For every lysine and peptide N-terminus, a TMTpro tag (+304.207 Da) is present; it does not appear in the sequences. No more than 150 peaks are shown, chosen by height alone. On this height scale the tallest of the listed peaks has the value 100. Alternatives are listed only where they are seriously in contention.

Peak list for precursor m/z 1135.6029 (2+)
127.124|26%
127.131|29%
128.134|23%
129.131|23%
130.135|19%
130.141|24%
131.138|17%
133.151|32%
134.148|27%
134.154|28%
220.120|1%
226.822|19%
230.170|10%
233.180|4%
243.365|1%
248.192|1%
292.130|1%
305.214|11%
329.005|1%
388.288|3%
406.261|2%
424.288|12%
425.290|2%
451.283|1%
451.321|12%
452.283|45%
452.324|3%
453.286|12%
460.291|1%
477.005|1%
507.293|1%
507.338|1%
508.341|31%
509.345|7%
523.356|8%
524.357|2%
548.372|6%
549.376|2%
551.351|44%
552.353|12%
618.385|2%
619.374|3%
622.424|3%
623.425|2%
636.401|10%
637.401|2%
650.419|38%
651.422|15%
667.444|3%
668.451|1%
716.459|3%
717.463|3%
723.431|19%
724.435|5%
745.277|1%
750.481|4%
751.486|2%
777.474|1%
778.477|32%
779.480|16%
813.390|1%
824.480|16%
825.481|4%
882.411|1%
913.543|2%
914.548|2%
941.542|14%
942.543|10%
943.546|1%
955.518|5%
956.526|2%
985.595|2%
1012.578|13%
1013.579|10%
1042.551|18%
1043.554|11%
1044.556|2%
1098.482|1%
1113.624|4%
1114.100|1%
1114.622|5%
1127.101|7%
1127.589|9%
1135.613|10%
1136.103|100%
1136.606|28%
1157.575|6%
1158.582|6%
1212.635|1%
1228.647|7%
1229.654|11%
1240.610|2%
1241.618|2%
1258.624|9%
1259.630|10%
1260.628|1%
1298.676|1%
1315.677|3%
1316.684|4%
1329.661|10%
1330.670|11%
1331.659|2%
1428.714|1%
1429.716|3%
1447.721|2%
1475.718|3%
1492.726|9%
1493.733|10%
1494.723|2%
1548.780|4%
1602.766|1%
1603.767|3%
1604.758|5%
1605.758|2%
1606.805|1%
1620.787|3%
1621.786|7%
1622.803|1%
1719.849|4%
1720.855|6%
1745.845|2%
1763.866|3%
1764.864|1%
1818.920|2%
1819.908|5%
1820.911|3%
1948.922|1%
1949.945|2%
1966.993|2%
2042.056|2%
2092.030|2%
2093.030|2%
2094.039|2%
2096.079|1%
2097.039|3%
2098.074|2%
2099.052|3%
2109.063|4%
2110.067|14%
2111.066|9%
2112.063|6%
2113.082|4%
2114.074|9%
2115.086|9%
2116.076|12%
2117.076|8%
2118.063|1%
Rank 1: FVVQYATDSMTSQGK (very high, 99%)
Mods: only the fixed ones | Elemental formula: C88[13C]14H162N20[15N]4O31S | Calculated monoisotopic mass: 2269.1910 Da | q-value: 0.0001 | Stretches of unproven order: none
Fragment ions: reporter (127.124) | reporter (127.131) | reporter (128.134) | reporter (129.131) | reporter (130.135) | reporter (130.141) | reporter (131.138) | reporter (133.151) | reporter (134.148) | reporter (134.154) | internal QY (292.130) | cleaved tag (305.214) | a1 (424.288) | a1 13C (425.290) | y1 (451.321) | b1 (452.283) | y1 13C (452.324) | b1 13C (453.286) | y2 (508.341) | y2 13C (509.345) | a2 (523.356) | a2 13C (524.357) | b2 (551.351) | b2 13C (552.353) | y3-H2O (618.385) | y3-NH3 (619.374) | a3 (622.424) | a3 13C (623.425) | y3 (636.401) | y3 13C (637.401) | b3 (650.419) | b3 13C (651.422) | y4 (723.431) | y4 13C (724.435) | a4 (750.481) | a4 13C (751.486) | b4 (778.477) | b4 13C (779.480) | y5 (824.480) | y5 13C (825.481) | a5 (913.543) | a5 13C (914.548) | b5 (941.542) | b5 13C (942.543) | b5 13C2 (943.546) | y6 (955.518) | y6 13C (956.526) | b6 (1012.578) | b6 13C (1013.579) | y7 (1042.551) | y7 13C (1043.554) | y7 13C2 (1044.556) | b7 (1113.624) | b7 13C (1114.622) | y8 (1157.575) | y8 13C (1158.582) | b8 (1228.647) | y9-H2O (1240.610) | y9-H2O 13C (1241.618) | y9 (1258.624) | y9 13C (1259.630) | y9 13C2 (1260.628) | b9 (1315.677) | b9 13C (1316.684) | y10 (1329.661) | y10 13C (1330.670) | b10-H2O (1428.714) | y11 (1492.726) | y11 13C (1493.733) | y12-H2O (1602.766) | y12-NH3 (1603.767) | y12-NH3 13C (1604.758) | y12-NH3 13C2 (1605.758) | y12 (1620.787) | y12 13C (1621.786) | y12 13C2 (1622.803) | y13 (1719.849) | y13 13C (1720.855) | b13-NH3 (1745.845) | y14 (1818.920)

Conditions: Peptides were generated by digestion with trypsin. MS/MS acquired on Orbitrap Fusion Lumos.